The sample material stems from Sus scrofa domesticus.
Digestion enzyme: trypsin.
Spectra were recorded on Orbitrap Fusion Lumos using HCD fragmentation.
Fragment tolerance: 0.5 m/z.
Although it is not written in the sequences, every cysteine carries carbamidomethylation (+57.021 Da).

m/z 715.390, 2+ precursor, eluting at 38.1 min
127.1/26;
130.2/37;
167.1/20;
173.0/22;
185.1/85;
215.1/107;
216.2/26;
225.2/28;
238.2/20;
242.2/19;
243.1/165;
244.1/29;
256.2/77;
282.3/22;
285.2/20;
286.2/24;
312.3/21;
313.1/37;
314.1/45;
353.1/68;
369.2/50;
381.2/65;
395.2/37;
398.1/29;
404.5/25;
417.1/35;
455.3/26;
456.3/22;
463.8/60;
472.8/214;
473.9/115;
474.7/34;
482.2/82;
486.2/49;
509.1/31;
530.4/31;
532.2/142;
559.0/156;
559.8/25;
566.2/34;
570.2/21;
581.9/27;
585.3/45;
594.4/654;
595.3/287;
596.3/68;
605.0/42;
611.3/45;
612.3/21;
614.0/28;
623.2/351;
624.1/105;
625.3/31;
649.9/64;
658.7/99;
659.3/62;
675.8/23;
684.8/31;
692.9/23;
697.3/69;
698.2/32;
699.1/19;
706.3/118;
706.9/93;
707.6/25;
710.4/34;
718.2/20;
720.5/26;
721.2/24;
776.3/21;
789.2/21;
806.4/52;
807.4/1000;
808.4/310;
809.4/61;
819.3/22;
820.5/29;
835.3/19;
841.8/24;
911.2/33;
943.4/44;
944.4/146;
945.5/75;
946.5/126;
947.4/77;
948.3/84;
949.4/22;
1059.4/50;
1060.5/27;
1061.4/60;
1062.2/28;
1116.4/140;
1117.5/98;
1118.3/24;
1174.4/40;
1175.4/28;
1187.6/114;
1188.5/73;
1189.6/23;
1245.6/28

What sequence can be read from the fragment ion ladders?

The 2+ precursor ion, m/z 715.390, has neutral mass 1428.765 Da.

Start at 19.018 (water plus a proton) and follow the y series from the C-terminus:
y ion 185.1: +166.1 = a gap of unknown composition
y ion 256.2: +71.1 = A
y ion 369.2: +113.0 = L/I
y ion 482.2: +113.0 = L/I
y ion 611.3: +129.1 = E
y ion 710.4: +99.1 = V
y ion 807.4: +97.0 = P
y ion 944.4: +137.0 = H
y ion 1116.4: +172.0 = possibly A + T, or D + G
y ion 1187.6: +71.2 = A
From the final y ion to the whole peptide (MH+): 242.2 = possibly E + L/I, or K/Q + N

With a proton (1.007) as the starting point, the b ladder from the N-terminus reads:
b2 243.1: +242.1 = possibly E + L/I, or K/Q + N
b3 314.1: +71.0 = A
b5 486.2: +172.1 = possibly A + T, or D + G
b6 623.2: +137.0 = H
b8 819.3: +196.1 = possibly P + V
b9 948.3: +129.0 = E
b10 1061.4: +113.1 = L/I
b11 1174.4: +113.0 = L/I
b12 1245.6: +71.2 = A
What is left from the last b ion to MH+ less water: 166.2 = a gap of unknown composition

These singly charged ions give only part of the sequence: <gap 242.1>A<gap 172.1>HPVELLA<gap 166.1>. Read L as L or I.

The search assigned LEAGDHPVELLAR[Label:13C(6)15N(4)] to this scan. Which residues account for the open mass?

Gap 242.1 -> LE (242.127)
Gap 172.1 -> GD (172.048)
Gap 166.1 -> R[Label:13C(6)15N(4)] (166.109)
The peptide's calculated mass is 1428.760 Da.

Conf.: 99%
Annotated peaks:
807.4 y7
594.4 y11++
623.2 b6
808.4 y7 isotope
472.8 y8++
243.1 b2
559.0 y10++
944.4 y8
1116.4 y10
706.3 precursor-H2O++
1187.6 y11
215.1 a2
624.1 b6 isotope
658.7 y12++
1117.5 y10 isotope
185.1 y1
948.3 b9
482.2 y4
256.2 y2
945.5 y8 isotope
1188.5 y11 isotope
353.1 b4-H2O
1061.4 b10
369.2 y3
486.2 b5
314.1 b3
611.3 y5
1174.4 b11
710.4 y6
1175.4 b11 isotope
1245.6 b12
286.2 a3
949.4 b9 isotope
819.3 b8
612.3 y5 isotope
167.1 y1-H2O
238.2 y2-H2O